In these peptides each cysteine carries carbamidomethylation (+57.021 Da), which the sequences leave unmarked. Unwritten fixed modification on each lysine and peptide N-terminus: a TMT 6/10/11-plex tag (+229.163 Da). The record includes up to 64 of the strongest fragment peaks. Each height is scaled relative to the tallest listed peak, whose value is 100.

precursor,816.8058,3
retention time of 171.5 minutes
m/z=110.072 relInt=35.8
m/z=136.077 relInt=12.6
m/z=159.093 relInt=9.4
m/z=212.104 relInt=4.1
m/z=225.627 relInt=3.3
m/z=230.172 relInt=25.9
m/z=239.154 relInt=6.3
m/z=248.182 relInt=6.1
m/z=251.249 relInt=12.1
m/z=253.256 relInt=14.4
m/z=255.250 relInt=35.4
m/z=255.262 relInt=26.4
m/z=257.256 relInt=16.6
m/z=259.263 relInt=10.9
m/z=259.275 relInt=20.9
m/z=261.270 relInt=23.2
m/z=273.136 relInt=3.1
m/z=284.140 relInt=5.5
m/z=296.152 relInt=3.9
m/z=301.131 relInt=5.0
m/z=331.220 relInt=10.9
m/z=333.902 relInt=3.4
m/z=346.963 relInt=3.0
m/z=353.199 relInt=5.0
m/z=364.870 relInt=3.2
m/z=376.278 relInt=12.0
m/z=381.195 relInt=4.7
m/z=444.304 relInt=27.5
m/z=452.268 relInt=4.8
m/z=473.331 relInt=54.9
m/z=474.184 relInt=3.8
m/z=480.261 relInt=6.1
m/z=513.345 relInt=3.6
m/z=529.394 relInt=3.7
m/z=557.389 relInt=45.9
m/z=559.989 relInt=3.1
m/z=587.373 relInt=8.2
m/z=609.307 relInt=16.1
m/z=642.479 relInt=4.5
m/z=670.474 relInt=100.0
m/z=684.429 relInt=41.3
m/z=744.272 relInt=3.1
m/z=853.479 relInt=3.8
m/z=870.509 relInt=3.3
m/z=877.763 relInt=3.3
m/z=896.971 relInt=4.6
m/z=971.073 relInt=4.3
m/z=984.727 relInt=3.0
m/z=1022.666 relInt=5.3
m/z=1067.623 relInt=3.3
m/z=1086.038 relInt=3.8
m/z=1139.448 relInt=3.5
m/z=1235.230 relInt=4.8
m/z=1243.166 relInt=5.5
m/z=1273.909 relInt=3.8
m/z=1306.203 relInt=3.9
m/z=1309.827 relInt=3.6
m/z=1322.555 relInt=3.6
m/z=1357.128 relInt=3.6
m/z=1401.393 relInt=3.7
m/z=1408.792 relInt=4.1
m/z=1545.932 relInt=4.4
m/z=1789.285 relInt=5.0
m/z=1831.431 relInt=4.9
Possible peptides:
1. TLILPPWVEYHWPNPK, 0.99
Precursor mass error: +7.5 ppm | Share of listed intensity explained: 60% | Bond coverage: 9 of 15 | Precursor neutral mass: 2447.396 Da | Residues the ladder does not order: P5-H11
Labelled peaks: 670.474 b4, 473.331 y2, 557.389 b3, 684.429 y4, 110.072 immonium H, 444.304 b2, 230.172 cleaved tag, 609.307 internal-PPWVE, 136.077 immonium Y, 376.278 y1, 331.220 b1, 159.093 immonium W, 587.373 y3, 480.261 internal-PPWV, 284.140 internal-PW, 301.131 internal-YH, 381.195 internal-PPW, 642.479 a4, 212.104 internal-PN, 853.479 y5-NH3, 529.394 a3, 870.509 y5, 273.136 internal-YH-CO

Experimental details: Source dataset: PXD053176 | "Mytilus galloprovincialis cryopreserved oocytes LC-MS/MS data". The origin of the sample is Mytilus galloprovincialis. Recorded for this sample: material: oocytes; multiplexed conditions: seawater control, DMSO 1.5 M, ethylene glycol 1.5 M, each cryoprotectant with flash freezing or monitored slow freezing; fraction: 8. Proteins were cut into peptides with trypsin. Instrument: LTQ Orbitrap Elite.